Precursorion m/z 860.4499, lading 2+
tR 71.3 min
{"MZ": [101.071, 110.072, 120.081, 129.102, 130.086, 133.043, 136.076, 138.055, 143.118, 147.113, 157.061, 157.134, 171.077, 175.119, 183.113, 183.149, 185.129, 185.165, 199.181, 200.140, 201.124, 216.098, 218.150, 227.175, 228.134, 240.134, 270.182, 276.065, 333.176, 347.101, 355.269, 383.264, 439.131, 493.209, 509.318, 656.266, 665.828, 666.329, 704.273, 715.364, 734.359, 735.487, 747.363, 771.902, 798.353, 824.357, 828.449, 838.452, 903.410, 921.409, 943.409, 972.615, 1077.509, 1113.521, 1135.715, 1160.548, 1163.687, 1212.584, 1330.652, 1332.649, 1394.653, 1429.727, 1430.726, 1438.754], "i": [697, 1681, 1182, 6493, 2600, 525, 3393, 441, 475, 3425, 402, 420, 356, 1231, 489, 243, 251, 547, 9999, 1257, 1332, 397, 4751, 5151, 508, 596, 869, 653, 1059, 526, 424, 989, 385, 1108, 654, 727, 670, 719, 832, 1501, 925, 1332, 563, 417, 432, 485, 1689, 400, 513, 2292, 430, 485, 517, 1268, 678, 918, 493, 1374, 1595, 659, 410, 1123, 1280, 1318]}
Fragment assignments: y1-H2O = 129.10 | y1-NH3 = 130.09 | immonium C(cam) = 133.04 | immonium Y = 136.08 | y1 = 147.11 | a2 = 199.18 | y2-H2O = 200.14 | y2-NH3 = 201.12 | y2 = 218.15 | b2 = 227.18 | IVG internal = 270.18 | C[Carbamidomethyl]D internal = 276.07 | y3 = 333.18 | C[Carbamidomethyl]DA internal = 347.10 | a4 = 355.27 | b4 = 383.26 | y4 = 493.21 | y5 = 656.27 | PPAYC[Carbamidomethyl]D internal = 704.27 | y13-CH4SO^2 = 715.36 | b7-CH4SO = 735.49 | y13^2 = 747.36 | y7 = 824.36 | p-CH4SO^2 = 828.45 | y8-H2O = 903.41 | y8 = 921.41 | y9 = 1077.51 | y10-CH4SO = 1160.55 | b11-CH4SO = 1163.69 | y12-CH4SO = 1330.65 | y12 = 1394.65 | y13-CH4SO = 1429.73 | y13-CH4SO isotope = 1430.73 | b13-CH4SO = 1438.75
Suggested sequence: LIVGLM[Oxidation]RPPAYC[Carbamidomethyl]DAK - 99%
Mods: oxidation on M6 and carbamidomethylation on C12 | Formula: C76H126N20O21S2 | Calculated mass: 1718.8848 Da | Mass error: +0.3 ppm | Share of listed intensity explained: 76% | Cleavages seen: 11 of 14 | From protein: Annexin A6 (ANXA6, P08133) | Protein positions: 85-99 | Organism: Homo sapiens | Precursor neutral mass: 1718.885 Da | Stretches of unproven order: L5-M6, P9-A10

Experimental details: Sampled organism(s): Homo sapiens. Experimental condition: material: primary fibroblasts; treatment: interleukin 1-beta; extract: cytoplasmic fraction; method: Q Exactive, data-dependent, label-free. Enzymatic digestion was performed using trypsin. These are HCD spectra.